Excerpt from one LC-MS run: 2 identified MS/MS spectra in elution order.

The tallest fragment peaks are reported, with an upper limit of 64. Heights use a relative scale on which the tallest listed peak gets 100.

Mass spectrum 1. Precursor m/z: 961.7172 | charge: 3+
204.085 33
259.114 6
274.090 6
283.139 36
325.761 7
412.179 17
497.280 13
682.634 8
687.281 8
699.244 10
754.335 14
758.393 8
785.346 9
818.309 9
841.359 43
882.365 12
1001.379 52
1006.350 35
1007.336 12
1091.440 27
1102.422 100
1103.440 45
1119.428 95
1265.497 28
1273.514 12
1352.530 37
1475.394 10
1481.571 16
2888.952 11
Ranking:
1) TDGC[Carbamidomethyl]QHFC[Carbamidomethyl]LPGQESYTC[Carbamidomethyl]SC[Carbamidomethyl]AQGYR as its M+1 isotope - 90%
Modified residues: carbamidomethylation on C4, carbamidomethylation on C8, carbamidomethylation on C17 and carbamidomethylation on C19
Cleavages seen: 11 of 23
Peak assignments:
204.085 33 ?
259.114 6 ?
274.090 6 ?
283.139 36 PGQ internal
325.761 7 ?
412.179 17 y7-H2O++
497.280 13 ?
682.634 8 ?
687.281 8 ?
699.244 10 b6
754.335 14 y6
758.393 8 ?
785.346 9 ?
818.309 9 ?
841.359 43 y7
882.365 12 y15++
1001.379 52 y8
1006.350 35 b8
1007.336 12 ?
1091.440 27 a9
1102.422 100 y9
1103.440 45 ?
1119.428 95 b9
1265.497 28 y10
1273.514 12 b11
1352.530 37 y11
1475.394 10 ?
1481.571 16 y12
2888.952 11 ?

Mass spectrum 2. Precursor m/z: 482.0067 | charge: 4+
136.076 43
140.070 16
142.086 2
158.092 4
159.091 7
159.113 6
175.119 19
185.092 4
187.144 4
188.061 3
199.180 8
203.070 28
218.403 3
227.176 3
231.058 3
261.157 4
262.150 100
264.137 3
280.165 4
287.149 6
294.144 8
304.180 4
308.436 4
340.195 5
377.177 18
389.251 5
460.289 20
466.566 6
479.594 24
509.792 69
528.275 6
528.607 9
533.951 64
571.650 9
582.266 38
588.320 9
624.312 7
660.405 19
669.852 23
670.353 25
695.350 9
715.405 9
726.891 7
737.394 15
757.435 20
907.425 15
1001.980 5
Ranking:
1) [Gln->pyro-Glu]-QTIYFRDFRPLKDSR - 99%
Modified residues: cyclisation to pyroglutamate on the N-terminus
Cleavages seen: 8 of 14
Peak assignments:
136.076 43 imm(Y)
140.070 16 ?
142.086 2 ?
158.092 4 y1-NH3
159.091 7 ?
159.113 6 ?
175.119 19 y1
185.092 4 a2
187.144 4 ?
188.061 3 ?
199.180 8 ?
203.070 28 ?
218.403 3 ?
227.176 3 ?
231.058 3 ?
261.157 4 ?
262.150 100 y2
264.137 3 ?
280.165 4 ?
287.149 6 ?
294.144 8 ?
304.180 4 ?
308.436 4 ?
340.195 5 y8+++
377.177 18 y3
389.251 5 ?
460.289 20 ?
466.566 6 ?
479.594 24 y11+++
509.792 69 y8++
528.275 6 ?
528.607 9 ?
533.951 64 y12+++
571.650 9 y13+++
582.266 38 YFRD internal
588.320 9 ?
624.312 7 ?
660.405 19 ?
669.852 23 ?
670.353 25 ?
695.350 9 ?
715.405 9 y6
726.891 7 ?
737.394 15 ?
757.435 20 ?
907.425 15 b7
1001.980 5 ?

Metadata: The biological source of the sample is Homo sapiens. Sample details: material: urine; method: MStern blot, Q Exactive, 75 min gradient, DDA. The proteins had been digested by trypsin. Fragmentation used: HCD.